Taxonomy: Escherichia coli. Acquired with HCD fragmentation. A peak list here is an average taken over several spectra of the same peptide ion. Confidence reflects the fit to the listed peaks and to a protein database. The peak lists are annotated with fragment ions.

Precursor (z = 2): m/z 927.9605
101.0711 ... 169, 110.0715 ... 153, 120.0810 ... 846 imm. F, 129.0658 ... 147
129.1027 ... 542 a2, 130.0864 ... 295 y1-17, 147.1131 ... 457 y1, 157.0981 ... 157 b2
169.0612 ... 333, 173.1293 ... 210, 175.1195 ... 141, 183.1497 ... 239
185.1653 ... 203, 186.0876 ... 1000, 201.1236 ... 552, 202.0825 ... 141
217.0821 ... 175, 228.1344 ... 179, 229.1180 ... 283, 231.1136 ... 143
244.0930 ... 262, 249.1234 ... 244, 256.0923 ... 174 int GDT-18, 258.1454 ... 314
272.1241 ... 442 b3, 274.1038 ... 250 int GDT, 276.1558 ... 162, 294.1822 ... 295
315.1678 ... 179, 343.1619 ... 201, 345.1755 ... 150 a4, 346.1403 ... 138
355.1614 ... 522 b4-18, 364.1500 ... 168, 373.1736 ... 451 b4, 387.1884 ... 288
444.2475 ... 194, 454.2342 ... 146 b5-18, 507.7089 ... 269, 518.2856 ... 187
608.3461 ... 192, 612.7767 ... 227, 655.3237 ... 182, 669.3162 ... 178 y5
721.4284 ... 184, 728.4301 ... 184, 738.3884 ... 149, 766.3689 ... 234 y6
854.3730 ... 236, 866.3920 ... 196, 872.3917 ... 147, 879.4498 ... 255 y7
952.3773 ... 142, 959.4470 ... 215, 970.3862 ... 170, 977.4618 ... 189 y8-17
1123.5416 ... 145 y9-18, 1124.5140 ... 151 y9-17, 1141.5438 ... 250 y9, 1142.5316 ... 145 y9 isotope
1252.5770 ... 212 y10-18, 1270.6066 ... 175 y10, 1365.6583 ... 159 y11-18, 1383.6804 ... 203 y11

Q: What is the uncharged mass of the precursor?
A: From (m/z − 1.00728) × 2 we get 1853.906 Da.

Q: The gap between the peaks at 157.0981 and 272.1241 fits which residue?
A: Here the gap is 115.0260, a match for aspartate (D) with its residue mass of 115.0269.

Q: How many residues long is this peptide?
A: Number of residues: 16.

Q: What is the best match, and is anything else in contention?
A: VGDTVIEFDLPLLEEK with a potassium ion in place of a proton (+37.956 Da); the site is not settled [strong, 95%]